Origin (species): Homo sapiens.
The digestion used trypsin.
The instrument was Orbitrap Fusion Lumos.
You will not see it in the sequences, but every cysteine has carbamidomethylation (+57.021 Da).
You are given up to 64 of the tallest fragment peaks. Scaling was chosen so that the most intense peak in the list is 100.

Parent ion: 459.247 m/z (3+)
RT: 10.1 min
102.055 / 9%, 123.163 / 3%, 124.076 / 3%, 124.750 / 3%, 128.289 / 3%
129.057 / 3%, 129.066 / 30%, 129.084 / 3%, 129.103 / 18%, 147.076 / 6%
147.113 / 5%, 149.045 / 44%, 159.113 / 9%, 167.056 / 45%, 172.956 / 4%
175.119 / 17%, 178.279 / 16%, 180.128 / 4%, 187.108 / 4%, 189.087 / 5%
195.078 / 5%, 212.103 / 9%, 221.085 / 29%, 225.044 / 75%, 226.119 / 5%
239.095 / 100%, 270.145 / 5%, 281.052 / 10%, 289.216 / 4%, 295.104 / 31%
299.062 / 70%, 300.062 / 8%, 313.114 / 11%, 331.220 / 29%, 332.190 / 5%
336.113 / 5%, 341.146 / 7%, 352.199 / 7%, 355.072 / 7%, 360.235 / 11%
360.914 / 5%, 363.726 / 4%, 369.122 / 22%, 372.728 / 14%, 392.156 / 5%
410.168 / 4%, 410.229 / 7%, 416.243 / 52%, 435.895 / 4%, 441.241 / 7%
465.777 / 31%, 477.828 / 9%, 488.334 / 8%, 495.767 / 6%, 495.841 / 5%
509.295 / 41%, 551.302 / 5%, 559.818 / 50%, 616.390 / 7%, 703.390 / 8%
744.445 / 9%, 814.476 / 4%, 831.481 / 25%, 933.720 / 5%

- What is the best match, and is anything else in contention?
  EQTSVSGAQKGRK
Confidence: 99%

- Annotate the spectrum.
  147.113 = y1, 360.235 = y3, 488.334 = y4, 616.390 = y5, 744.445 = y7, 372.728 = y7 2+, 831.481 = y8, 416.243 = y8 2+, 465.777 = y9 2+, 509.295 = y10 2+, 559.818 = y11 2+, 129.103 = y1-H2O, 551.302 = y11-NH3 2+, 341.146 = b3-H2O, 102.055 = a1

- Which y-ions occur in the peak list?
  y1, y3, y4, y5, y7, y8, y9, y10 and y11.